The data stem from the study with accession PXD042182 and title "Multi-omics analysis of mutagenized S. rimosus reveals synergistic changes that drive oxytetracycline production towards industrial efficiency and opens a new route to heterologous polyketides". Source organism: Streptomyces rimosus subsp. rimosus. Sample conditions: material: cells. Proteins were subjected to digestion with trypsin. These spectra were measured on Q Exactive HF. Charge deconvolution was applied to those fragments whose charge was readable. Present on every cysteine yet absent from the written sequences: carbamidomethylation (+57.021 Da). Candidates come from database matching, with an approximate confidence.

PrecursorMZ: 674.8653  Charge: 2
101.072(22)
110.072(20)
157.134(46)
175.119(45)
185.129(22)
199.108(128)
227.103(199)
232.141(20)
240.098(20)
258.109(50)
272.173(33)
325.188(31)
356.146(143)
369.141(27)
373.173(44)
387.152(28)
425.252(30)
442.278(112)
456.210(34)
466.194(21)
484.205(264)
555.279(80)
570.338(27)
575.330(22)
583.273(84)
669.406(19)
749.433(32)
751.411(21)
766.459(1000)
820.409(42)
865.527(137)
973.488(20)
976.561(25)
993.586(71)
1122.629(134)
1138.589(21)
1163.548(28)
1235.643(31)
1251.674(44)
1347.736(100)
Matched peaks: 175.12 [y1 +R], 751.41 [y7], 1138.59 [y11], 1235.64 [y12 +P], 575.33 [y5-H2O], 101.07 [immonium Q]
Match: IPTSAQSASALFR [probable, 90%]
Modified residues: none | Elemental formula: C59H97N17O19 | Theoretical neutral mass: 1347.7147 Da | Error: +1.0 ppm | Share of listed intensity explained: 5% | Cleavages seen: 4 of 12 | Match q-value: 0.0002 | Source protein: Regulatory protein AfsR (afsR5, A0ABY3Z2D6) | Taxon: Streptomyces rimosus | Observed mass: 1347.716 Da